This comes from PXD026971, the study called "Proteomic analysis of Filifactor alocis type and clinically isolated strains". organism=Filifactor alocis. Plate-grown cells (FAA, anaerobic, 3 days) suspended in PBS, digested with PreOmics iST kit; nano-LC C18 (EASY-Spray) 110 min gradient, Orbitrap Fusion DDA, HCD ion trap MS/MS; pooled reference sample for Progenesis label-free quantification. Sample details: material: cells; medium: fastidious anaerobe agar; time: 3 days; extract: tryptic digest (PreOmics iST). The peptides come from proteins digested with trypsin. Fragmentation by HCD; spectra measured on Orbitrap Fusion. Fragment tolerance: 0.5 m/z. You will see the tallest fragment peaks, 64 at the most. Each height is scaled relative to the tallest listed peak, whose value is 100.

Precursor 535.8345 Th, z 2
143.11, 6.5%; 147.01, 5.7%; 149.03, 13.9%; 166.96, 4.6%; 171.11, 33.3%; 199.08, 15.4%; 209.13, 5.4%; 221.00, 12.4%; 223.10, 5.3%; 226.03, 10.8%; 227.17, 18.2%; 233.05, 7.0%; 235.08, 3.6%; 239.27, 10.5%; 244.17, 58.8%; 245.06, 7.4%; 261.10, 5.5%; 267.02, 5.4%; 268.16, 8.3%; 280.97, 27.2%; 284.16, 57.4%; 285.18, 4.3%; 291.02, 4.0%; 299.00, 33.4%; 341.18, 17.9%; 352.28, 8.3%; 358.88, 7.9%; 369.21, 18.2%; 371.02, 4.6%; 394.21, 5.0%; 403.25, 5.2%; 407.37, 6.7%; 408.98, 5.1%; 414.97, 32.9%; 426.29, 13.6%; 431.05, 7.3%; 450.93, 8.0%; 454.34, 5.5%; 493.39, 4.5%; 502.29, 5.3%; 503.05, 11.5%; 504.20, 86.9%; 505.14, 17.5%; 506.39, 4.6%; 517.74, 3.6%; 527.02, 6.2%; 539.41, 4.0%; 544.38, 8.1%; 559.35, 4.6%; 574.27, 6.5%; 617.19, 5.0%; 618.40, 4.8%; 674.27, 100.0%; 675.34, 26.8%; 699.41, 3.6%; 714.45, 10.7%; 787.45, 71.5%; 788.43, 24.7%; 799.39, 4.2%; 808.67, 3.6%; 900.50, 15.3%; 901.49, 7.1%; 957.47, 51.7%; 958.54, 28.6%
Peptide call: IGLLGIPYPK, 99%
PTMs: none
Monoisotopic mass: 1069.6536 Da
Error: +0.8 ppm
Intensity explained: 65%
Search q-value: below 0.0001
From protein: Acyl-CoA dehydrogenase, C-terminal domain protein (HMPREF0389_00744, D6GPX1)
Residues: 48-57
Identified fragments: y6 674.27, y4 504.20, y7 787.45, y2 244.17, b3 284.16, y9 957.47, b2 171.11, y9+i 958.54, y6+i 675.34, y7+i 788.43, a4 369.21, y2-NH3 227.17, y4+i 505.14, y8 900.50, a5 426.29, y2-H2O 226.03, y8²⁺ 450.93, y8+i 901.49, a2 143.11, y1 147.01, b5 454.34, y7²⁺ 394.21